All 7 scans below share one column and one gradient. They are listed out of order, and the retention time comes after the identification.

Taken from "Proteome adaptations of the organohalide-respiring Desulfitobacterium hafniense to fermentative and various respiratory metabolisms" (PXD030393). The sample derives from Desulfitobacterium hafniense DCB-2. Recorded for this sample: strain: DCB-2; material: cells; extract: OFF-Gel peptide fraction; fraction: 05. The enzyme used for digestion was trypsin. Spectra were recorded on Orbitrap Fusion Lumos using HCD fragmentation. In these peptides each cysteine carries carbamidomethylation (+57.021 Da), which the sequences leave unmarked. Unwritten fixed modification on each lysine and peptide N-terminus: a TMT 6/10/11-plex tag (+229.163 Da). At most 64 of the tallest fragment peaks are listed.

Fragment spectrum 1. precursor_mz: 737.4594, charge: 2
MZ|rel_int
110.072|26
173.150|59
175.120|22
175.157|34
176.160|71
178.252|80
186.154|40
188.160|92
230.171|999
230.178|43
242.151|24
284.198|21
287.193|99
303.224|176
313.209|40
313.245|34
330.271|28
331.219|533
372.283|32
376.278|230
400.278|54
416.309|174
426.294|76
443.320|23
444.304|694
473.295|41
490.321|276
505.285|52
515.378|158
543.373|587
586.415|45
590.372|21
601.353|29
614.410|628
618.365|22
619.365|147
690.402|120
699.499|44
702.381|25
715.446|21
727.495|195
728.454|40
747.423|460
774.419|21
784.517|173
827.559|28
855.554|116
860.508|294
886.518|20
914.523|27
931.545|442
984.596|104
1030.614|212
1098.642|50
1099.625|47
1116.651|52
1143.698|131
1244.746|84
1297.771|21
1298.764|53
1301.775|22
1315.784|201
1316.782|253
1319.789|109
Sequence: TLVALGAENK
Confidence: confident, 99%
Peak annotations:
376.278  y1+
490.321  y2+
619.365  y3+
690.402  y4+
747.423  y5+
860.508  y6+
931.545  y7+
1030.614  y8+
1143.698  y9+
331.219  b1+
444.304  b2+
543.373  b3+
614.410  b4+
727.495  b5+
784.517  b6+
855.554  b7+
984.596  b8+
1098.642  b9+
473.295  y2-NH3+
601.353  y3-H2O+
914.523  y7-NH3+
426.294  b2-H2O+
303.224  a1+
416.309  a2+
515.378  a3+
586.415  a4+
699.499  a5+
827.559  a7+
728.454  p-H2O++
242.151  internal-ALG
284.198  internal-LVA
230.171  tag ion
Recorded at 84.2 min

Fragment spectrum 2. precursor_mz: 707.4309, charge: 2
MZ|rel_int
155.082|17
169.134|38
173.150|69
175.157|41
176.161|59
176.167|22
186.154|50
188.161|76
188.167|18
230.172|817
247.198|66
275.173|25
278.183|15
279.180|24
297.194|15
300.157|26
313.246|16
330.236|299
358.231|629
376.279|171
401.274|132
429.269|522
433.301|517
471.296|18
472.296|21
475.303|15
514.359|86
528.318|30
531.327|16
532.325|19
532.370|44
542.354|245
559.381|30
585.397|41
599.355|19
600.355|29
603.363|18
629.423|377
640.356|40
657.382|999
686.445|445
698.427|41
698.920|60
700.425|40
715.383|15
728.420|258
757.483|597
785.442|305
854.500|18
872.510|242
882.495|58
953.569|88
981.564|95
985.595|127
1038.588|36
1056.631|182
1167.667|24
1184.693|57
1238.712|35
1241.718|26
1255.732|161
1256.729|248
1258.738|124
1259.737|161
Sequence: QALDAGPVGK
Confidence: confident, 99%
Peak annotations:
376.279  y1+
433.301  y2+
532.370  y3+
629.423  y4+
686.445  y5+
757.483  y6+
872.510  y7+
985.595  y8+
1056.631  y9+
358.231  b1+
429.269  b2+
542.354  b3+
657.382  b4+
728.420  b5+
785.442  b6+
882.495  b7+
981.564  b8+
1038.588  b9+
854.500  y7-H2O+
640.356  b4-NH3+
330.236  a1+
401.274  a2+
514.359  a3+
700.425  a5+
953.569  a8+
698.427  p-H2O++
698.920  p-NH3++
155.082  internal-GP
300.157  internal-ALD
230.172  tag ion
Recorded at 71.0 min

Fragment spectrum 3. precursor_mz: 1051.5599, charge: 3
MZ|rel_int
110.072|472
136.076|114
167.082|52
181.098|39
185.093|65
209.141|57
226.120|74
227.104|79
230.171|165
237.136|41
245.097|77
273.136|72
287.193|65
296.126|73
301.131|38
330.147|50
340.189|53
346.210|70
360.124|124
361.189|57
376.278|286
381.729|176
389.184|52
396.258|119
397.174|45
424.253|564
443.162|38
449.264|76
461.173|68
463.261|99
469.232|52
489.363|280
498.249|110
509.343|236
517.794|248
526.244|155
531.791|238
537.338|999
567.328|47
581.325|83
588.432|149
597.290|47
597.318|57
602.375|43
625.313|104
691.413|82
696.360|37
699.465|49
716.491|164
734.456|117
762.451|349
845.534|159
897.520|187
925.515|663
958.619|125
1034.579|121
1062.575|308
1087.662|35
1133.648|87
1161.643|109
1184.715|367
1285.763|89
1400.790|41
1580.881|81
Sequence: GHIPGAYHVPSYPM[Oxidation]DTPELEQVLK
Confidence: confident, 99%
Peak annotations:
376.278  y1+
489.363  y2+
588.432  y3+
716.491  y4+
845.534  y5+
958.619  y6+
1087.662  y7+
1184.715  y8+
1285.763  y9+
1400.790  y10+
287.193  b1+
424.253  b2+
537.338  b3+
691.413  b5+
346.210  b5++
762.451  b6+
381.729  b6++
925.515  b7+
463.261  b7++
1062.575  b8+
531.791  b8++
1161.643  b9+
581.325  b9++
699.465  y4-NH3+
1580.881  y12-CH4SO+
396.258  a2+
509.343  a3+
734.456  a6+
897.520  a7+
1034.579  a8+
1133.648  a9+
167.082  internal-PS-H2O
185.093  internal-PS
209.141  internal-HV-CO
226.120  internal-PGA
227.104  internal-PE
237.136  internal-HV
245.097  internal-PM[Oxidation]
273.136  internal-YH-CO
301.131  internal-YH
340.189  internal-PEL
360.124  internal-PM[Oxidation]D
389.184  internal-PGAY
461.173  internal-PM[Oxidation]DT
469.232  internal-PELE
526.244  internal-PGAYH
597.290  internal-PELEQ
625.313  internal-PGAYHV
696.360  internal-PELEQV
110.072  H immonium
136.076  Y immonium
230.171  tag ion
Recorded at 92.5 min

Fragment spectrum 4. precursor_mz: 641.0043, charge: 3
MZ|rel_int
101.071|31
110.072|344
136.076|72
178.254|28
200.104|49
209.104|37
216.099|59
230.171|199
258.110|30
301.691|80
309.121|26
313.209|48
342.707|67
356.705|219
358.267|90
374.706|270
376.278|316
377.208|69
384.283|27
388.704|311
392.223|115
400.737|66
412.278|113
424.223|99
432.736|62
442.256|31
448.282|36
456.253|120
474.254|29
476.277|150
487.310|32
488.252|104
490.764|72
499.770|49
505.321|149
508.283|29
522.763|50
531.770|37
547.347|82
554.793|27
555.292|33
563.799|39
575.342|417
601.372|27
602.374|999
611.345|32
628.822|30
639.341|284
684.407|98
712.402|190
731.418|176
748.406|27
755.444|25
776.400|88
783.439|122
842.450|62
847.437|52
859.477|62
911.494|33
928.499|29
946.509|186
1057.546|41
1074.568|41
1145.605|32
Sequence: M[Oxidation]VYHAQSQEPEK
Confidence: confident, 99%
Peak annotations:
376.278  y1+
505.321  y2+
602.374  y3+
301.691  y3++
731.418  y4+
859.477  y5+
946.509  y6+
1074.568  y7+
1145.605  y8+
377.208  b1+
476.277  b2+
639.341  b3+
776.400  b4+
388.704  b4++
847.437  b5+
424.223  b5++
488.252  b6++
531.770  b7++
358.267  y1-H2O+
487.310  y2-H2O+
842.450  y5-NH3+
928.499  y6-H2O+
1057.546  y7-NH3+
412.278  b2-CH4SO+
575.342  b3-CH4SO+
712.402  b4-CH4SO+
783.439  b5-CH4SO+
911.494  b6-CH4SO+
522.763  b7-H2O++
448.282  a2+
611.345  a3+
748.406  a4+
200.104  internal-AQ
209.104  internal-HA
216.099  internal-QS
258.110  internal-QE
101.071  Q immonium
110.072  H immonium
136.076  Y immonium
230.171  tag ion
Recorded at 53.9 min

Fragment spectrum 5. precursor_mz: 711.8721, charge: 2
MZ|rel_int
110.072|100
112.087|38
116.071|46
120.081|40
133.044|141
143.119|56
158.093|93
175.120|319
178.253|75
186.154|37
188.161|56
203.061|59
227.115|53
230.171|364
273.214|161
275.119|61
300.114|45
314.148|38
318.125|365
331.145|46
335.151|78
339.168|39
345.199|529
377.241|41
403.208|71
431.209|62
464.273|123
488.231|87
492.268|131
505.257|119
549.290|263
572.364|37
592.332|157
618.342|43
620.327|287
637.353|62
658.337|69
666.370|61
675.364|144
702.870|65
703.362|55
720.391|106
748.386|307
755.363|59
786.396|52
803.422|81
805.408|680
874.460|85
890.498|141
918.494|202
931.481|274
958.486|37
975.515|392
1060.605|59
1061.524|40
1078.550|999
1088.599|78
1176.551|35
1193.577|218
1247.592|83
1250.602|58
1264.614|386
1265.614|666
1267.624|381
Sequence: DFGAQGIGLCR
Confidence: confident, 99%
Peak annotations:
175.120  y1+
335.151  y2+
505.257  y4+
618.342  y5+
675.364  y6+
803.422  y7+
874.460  y8+
931.481  y9+
1078.550  y10+
345.199  b1+
492.268  b2+
549.290  b3+
620.327  b4+
748.386  b5+
805.408  b6+
918.494  b7+
975.515  b8+
1088.599  b9+
158.093  y1-NH3+
318.125  y2-NH3+
431.209  y3-NH3+
488.231  y4-NH3+
658.337  y6-NH3+
786.396  y7-NH3+
1061.524  y10-NH3+
958.486  b8-NH3+
464.273  a2+
592.332  a4+
720.391  a5+
890.498  a7+
1060.605  a9+
702.870  p-H2O++
703.362  p-NH3++
314.148  internal-GAQG
331.145  internal-GLC
112.087  R-NH3 immonium
120.081  F immonium
133.044  C(cam) immonium
230.171  tag ion
Recorded at 81.6 min

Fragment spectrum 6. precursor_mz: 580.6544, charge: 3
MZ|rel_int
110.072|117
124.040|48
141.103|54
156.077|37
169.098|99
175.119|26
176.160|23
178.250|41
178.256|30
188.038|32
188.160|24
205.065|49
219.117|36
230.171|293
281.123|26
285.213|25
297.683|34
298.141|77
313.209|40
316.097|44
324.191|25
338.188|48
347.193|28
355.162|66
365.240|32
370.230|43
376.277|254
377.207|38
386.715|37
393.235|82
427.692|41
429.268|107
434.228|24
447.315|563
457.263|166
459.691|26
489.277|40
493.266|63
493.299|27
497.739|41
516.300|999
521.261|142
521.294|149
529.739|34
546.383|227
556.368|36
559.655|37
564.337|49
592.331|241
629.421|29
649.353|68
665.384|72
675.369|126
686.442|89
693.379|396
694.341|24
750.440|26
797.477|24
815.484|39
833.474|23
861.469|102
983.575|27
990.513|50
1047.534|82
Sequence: YQATPAEGM[Oxidation]VAK
Confidence: confident, 99%
Peak annotations:
376.277  y1+
447.315  y2+
546.383  y3+
750.440  y5+
393.235  b1+
521.294  b2+
592.331  b3+
693.379  b4+
861.469  b6+
990.513  b7+
1047.534  b8+
629.421  y4-CH4SO+
686.442  y5-CH4SO+
815.484  y6-CH4SO+
983.575  y8-CH4SO+
675.369  b4-H2O+
365.240  a1+
493.299  a2+
564.337  a3+
665.384  a4+
833.474  a6+
141.103  internal-PA-CO
169.098  internal-PA
205.065  internal-GM[Oxidation]
298.141  internal-PAE
355.162  internal-PAEG
230.171  tag ion
Recorded at 66.2 min

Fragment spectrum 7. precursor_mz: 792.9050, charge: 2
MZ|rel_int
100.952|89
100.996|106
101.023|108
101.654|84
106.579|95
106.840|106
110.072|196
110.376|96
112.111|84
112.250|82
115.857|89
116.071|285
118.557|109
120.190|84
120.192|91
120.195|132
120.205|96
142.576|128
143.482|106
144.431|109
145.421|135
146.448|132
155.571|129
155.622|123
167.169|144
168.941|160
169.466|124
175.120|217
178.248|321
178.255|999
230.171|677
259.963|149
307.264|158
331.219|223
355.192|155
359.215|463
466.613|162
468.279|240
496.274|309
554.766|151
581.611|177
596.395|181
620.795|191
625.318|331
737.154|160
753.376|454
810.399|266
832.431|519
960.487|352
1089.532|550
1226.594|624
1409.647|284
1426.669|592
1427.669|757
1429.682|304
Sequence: EHEQGSTQNLGR
Confidence: confident, 99%
Peak annotations:
175.120  y1+
832.431  y8+
960.487  y9+
1089.532  y10+
1226.594  y11+
359.215  b1+
496.274  b2+
625.318  b3+
753.376  b4+
810.399  b5+
620.795  b9++
554.766  b8-H2O++
331.219  a1+
468.279  a2+
110.072  H immonium
230.171  tag ion
Recorded at 39.5 min